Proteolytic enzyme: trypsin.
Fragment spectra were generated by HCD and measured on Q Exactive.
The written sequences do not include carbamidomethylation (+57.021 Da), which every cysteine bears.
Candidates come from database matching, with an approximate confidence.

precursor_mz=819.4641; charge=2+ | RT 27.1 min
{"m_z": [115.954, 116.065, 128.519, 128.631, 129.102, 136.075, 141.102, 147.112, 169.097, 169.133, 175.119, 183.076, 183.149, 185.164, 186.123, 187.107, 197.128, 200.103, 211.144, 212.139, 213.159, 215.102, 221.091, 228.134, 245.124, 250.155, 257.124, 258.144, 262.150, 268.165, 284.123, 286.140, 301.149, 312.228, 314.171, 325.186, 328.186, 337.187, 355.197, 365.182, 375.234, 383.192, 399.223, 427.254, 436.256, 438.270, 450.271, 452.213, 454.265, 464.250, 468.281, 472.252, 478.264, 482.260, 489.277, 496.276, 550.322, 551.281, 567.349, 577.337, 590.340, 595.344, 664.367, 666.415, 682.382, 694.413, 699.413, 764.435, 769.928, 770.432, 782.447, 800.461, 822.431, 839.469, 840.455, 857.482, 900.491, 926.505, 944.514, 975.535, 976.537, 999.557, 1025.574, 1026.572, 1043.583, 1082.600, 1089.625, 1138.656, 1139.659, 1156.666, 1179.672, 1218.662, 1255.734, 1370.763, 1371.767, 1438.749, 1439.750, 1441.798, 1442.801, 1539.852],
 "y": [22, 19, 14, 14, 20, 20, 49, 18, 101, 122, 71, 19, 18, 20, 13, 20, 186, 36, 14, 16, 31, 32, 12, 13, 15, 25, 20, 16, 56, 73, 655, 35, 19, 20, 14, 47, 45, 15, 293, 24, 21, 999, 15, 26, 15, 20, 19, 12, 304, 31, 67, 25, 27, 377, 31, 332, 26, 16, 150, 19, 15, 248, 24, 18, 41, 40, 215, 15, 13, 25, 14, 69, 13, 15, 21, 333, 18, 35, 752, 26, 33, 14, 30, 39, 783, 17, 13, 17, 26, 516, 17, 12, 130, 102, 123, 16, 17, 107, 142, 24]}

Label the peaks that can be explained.
383.192 b4; 1043.583 y10; 944.514 y9; 284.123 int(PAD); 1156.666 y11; 482.260 b5; 857.482 y8; 496.276 int(PADVI); 454.265 a5; 355.197 a4; 595.344 b6; 699.413 y6; 197.128 b2; 567.349 a6; 1442.801 y14 isotope; 1255.734 y12; 1371.767 y13 isotope; 169.133 a2; 1441.798 y14; 1370.763 y13; 169.097 int(PA); 268.165 b3; 175.119 y1; 800.461 y7; 262.150 y2; 141.102 int(PA-CO); 325.186 int(PIN); 328.186 int(DVI); 682.382 y6-NH3; 694.413 b7; 1026.572 y10-H2O isotope; 286.140 int(ADV); 926.505 y9-H2O; 215.102 int(DV); 489.277 y4; 464.250 b5-H2O; 213.159 int(VI); 1025.574 y10-H2O; 427.254 int(DVIV); 472.252 y4-NH3; 250.155 b3-H2O; 365.182 b4-H2O; 840.455 y8-NH3; 375.234 y3; 438.270 int(PINI); 312.228 int(VIV); 187.107 int(VS); 185.164 int(VI-CO); 577.337 b6-H2O; 183.149 int(PI-CO); 666.415 a7; 1138.656 y11-H2O; 839.469 y8-H2O; 399.223 int(ADVI); 245.124 y2-NH3; 782.447 y7-H2O; 211.144 int(PI); 769.928 y15²⁺; 228.134 int(IN)

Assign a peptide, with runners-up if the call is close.
VPADVIVSGTPINISR (99%)

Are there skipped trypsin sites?
Zero missed sites.

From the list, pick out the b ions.
b2, b3, b4, b5, b6 and b7.

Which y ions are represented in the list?
y1, y2, y3, y4, y6, y7, y8, y9, y10, y11, y12, y13, y14 and y15.